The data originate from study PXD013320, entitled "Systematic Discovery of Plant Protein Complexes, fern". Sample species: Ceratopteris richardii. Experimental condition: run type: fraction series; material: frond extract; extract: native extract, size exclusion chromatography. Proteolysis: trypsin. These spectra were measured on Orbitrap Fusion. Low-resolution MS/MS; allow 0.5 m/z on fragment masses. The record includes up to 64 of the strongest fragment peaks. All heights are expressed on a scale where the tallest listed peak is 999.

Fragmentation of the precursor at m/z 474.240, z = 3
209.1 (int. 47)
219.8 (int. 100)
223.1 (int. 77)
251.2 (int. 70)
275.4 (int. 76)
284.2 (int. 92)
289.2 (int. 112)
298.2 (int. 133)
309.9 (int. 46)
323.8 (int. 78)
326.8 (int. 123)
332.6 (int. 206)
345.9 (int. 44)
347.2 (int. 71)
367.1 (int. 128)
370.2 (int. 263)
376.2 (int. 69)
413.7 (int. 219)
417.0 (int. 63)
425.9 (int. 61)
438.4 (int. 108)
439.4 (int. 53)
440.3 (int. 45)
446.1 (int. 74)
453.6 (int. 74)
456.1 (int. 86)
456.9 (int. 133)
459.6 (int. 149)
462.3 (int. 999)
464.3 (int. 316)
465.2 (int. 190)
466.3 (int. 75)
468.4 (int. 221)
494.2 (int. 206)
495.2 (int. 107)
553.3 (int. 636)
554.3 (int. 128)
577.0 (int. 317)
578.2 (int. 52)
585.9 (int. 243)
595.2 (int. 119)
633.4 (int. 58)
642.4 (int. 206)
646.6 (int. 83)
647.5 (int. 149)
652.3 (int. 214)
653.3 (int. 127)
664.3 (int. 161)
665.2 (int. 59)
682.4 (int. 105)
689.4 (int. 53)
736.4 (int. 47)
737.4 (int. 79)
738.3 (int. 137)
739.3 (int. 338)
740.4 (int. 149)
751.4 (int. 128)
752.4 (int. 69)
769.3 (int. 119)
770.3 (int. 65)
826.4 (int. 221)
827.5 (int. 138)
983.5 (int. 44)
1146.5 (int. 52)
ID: HINETSSVDYKK 99%
Modifications: none
Calculated mass: 1419.6994 Da
Matched intensity: 53%
Bonds covered: 9 of 11
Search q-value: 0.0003
Protein: Lipoxygenase (KP509_07G087700, A0A8T2UK21)
Residues: 547-558
Protein's organism: Ceratopteris richardii
Measured neutral mass: 1419.698 Da
Interpreted peaks:
* 219.8 = y3^2
* 223.1 = a2
* 251.2 = b2
* 298.2 = b5^2
* 326.8 = y5^2
* 370.2 = y6^2
* 376.2 = b7-18^2
* 413.7 = y7^2
* 464.3 = y8^2
* 468.4 = p-18^3
* 494.2 = b4
* 553.3 = y4
* 554.3 = y4 13C
* 585.9 = y10^2
* 595.2 = b5
* 633.4 = y11-18^2
* 642.4 = y11^2
* 652.3 = y5
* 664.3 = b6-18
* 682.4 = b6
* 739.3 = y6
* 740.4 = y6 13C
* 751.4 = b7-18
* 769.3 = b7
* 770.3 = b7 13C
* 826.4 = y7
* 827.5 = y7 13C
* 983.5 = b9
* 1146.5 = b10